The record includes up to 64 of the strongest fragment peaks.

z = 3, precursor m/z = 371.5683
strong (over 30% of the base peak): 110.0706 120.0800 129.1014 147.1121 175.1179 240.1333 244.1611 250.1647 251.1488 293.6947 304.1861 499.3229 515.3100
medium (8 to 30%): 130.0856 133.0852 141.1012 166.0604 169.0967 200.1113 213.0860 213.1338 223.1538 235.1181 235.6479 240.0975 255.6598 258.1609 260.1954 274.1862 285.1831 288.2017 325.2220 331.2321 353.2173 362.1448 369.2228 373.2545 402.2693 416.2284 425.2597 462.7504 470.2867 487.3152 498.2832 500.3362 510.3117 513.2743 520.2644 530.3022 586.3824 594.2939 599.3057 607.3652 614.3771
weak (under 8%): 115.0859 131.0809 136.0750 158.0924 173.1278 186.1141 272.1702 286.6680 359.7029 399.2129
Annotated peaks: {"y1-H2O": 129.1014, "y5": 499.3229, "int PAA": 240.1333, "y1": 147.1121, "y5++": 250.1647, "b4": 515.3100, "y1-NH3": 130.0856, "a4": 487.3152, "y4": 402.2693, "int PAAL": 353.2173, "b4-NH3": 498.2832, "y2": 260.1954, "y3": 331.2321, "a5": 586.3824, "b4++": 258.1609, "b5": 614.3771, "b3-NH3++": 200.1113, "b3-NH3": 399.2129}
Best hit: KRMVVPAALK
Assignment confidence: confident
Elemental formula: C50H93N15O11S; Monoisotopic mass: 1111.6900 Da; Error: -6.2 ppm; Share of listed intensity explained: 35%; Stretches of unproven order: K1-V4

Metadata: Species: Homo sapiens. Experimental condition: strain: A549; material: cell lysate immunoprecipitate; extract: anti-FLAG immunoprecipitation. The proteins were cleaved with trypsin. Run on Orbitrap Exploris 480, fragmented with HCD.